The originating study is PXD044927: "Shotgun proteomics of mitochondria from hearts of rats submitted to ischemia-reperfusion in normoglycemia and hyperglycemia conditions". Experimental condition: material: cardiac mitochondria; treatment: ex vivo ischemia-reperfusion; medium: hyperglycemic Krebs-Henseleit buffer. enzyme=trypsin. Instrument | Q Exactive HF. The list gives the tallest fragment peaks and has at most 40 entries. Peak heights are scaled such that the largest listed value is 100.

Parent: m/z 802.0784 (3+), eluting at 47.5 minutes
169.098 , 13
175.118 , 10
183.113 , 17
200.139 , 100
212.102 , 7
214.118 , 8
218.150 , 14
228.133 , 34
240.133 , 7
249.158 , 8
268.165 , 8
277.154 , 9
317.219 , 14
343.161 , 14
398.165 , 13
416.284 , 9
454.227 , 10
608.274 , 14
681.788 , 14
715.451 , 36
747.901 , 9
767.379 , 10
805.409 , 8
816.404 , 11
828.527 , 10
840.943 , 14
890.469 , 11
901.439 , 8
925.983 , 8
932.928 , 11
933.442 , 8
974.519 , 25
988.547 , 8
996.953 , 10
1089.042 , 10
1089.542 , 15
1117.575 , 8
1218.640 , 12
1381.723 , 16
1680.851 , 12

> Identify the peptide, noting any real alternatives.
* NIDNPAVADIYTEHAHQVVVAK, near certain

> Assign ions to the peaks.
a(2) at 200.139; b(2) at 228.133; y(18)^2 at 974.519; y(12) at 1381.723; y(20)^2 iso1 at 1089.542; y(15)^2 at 840.943; y(3) at 317.219; y(2) at 218.150; b(3) at 343.161; b(6)-NH3 at 608.274; int PA at 169.098; int DNPA at 398.165; y(15) at 1680.851; y(11) at 1218.640; y(16)^2 at 890.469; int PAVAD at 454.227; y(20)^2 at 1089.042; int IY at 277.154; y(4) at 416.284; y(13)^2 at 747.901; int IY-CO at 249.158; y(14)^2 at 805.409; int PAV at 268.165; y(9) at 988.547; y(17)^2 at 925.983; int NP at 212.102